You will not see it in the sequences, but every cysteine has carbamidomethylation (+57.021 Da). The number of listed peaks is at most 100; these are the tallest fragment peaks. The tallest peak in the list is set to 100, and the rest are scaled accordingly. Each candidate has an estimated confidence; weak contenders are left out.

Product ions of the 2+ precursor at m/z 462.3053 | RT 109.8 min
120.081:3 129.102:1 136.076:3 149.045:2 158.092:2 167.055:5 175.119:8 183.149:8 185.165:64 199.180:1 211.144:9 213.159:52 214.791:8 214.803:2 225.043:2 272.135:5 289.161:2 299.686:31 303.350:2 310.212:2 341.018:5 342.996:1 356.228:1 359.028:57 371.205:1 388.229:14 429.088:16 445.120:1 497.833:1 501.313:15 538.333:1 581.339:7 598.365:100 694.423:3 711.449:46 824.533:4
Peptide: VILPLVNR, very strong, 99%
Modifications: none
Monoisotopic mass: 922.5964 Da
Share of listed intensity explained: 77%
Backbone bonds with an ion: 7 of 7
Observed mass: 922.596 Da
Residues the ladder does not order: none
What each peak is:
y1-NH3: 158.092
y1: 175.119
int. LP-CO: 183.149
a2: 185.165
int. LP: 211.144
b2: 213.159
y2-NH3: 272.135
y2: 289.161
y5 2+: 299.686
int. PLV: 310.212
y6 2+: 356.228
y3-NH3: 371.205
y3: 388.229
y4: 501.313
y5-NH3: 581.339
y5: 598.365
y6-NH3: 694.423
y6: 711.449
y7: 824.533

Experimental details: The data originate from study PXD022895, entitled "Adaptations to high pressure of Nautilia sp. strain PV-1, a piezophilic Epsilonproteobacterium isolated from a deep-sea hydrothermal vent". Sample source (organism): Nautilia sp. PV-1. Conditions of this sample: strain: PV-1; material: cells; genome: NZ_CP026530. Peptides were generated by digestion with trypsin. Measured on Q Exactive HF.